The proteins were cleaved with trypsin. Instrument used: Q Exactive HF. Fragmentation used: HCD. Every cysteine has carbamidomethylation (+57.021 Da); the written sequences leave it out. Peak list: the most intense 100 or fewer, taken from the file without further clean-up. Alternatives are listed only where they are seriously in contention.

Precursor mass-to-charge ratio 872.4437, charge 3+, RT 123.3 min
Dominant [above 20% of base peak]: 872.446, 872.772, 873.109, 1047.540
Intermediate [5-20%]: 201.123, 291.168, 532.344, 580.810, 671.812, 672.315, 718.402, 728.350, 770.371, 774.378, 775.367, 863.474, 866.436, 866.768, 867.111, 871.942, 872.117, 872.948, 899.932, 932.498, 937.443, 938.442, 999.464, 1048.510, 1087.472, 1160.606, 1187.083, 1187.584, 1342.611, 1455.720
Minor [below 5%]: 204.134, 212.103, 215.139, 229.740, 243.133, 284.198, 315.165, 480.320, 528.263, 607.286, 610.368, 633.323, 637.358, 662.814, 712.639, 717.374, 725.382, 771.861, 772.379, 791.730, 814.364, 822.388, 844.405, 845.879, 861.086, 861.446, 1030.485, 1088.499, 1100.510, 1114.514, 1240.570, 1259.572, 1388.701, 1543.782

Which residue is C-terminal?
Lysine, symbol K.

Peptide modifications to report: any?
Negative.

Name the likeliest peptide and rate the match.
IETGQGRQEDLDLLDDVADKISGK
P(correct): 99%
Other contenders: n/a

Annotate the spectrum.
872.446: parent(3+)
1047.540: y10
671.812: b12(2+)
1342.611: b12
672.315: b12(2+) iso1
1160.606: y11
866.436: parent-H2O(3+)
932.498: y9
866.768: parent-H2O(3+) iso1
1187.584: y22(2+) iso1
718.402: y7
999.464: b9
580.810: y11(2+)
1187.083: y22(2+)
291.168: y3
1455.720: b13
201.123: internal IS
532.344: y5
899.932: b16(2+)
728.350: b13(2+)
315.165: internal ADK
1114.514: b10
215.139: a2
243.133: b2
1030.485: y10-NH3
637.358: y12(2+)
1388.701: y13
791.730: y22(3+)
662.814: b12-H2O(2+)
204.134: y2